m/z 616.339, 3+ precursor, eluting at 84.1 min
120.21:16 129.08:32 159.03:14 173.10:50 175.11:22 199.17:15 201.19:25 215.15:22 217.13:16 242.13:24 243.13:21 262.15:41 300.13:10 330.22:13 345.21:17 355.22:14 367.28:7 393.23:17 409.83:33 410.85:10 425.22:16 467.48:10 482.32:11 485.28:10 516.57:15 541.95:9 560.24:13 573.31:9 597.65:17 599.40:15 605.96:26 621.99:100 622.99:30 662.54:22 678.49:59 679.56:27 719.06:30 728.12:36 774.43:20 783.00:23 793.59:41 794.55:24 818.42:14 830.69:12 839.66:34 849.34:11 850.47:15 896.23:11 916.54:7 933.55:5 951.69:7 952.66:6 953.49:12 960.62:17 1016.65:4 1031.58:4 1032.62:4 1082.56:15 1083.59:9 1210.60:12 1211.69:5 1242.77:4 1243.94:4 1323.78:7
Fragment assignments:
ion	m/z
y1+	175.11
y7+	818.42
y7++	409.83
y8+	933.55
y8++	467.48
y9+++	345.21
y10++	573.31
y11+	1242.77
y11++	621.99
y12++	678.49
y13++	728.12
y14++	793.59
y15++	850.47
b2+	262.15
b3+	393.23
y8-NH3+	916.54
y13-H2O++	719.06
immonium F	120.21
Best hit: FNMVIPLVDGMIVSRR
Confidence in the match: 99%
Chemical formula: C82H139N23O21S2
Monoisotopic mass: 1845.9957 Da
Intensity explained: 40%
Bond coverage: 10 of 15
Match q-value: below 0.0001
Source protein: Ral GTPase-activating protein subunit beta (Ralgapb, Q8BQZ4)
Location: 1403-1418
Species: Mus musculus
Order not fixed by the main ion series: G10-R15

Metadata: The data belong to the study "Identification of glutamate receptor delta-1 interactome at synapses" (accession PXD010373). Sample: Mus musculus. Sample details: strain: Swiss; material: brain synaptic membrane fraction; time: postnatal day 15; extract: immunoprecipitation, on-bead tryptic digest. Proteolysis was carried out with trypsin. Spectra were recorded on Orbitrap Fusion Lumos using HCD fragmentation. Low-resolution MS/MS; allow 0.5 m/z on fragment masses.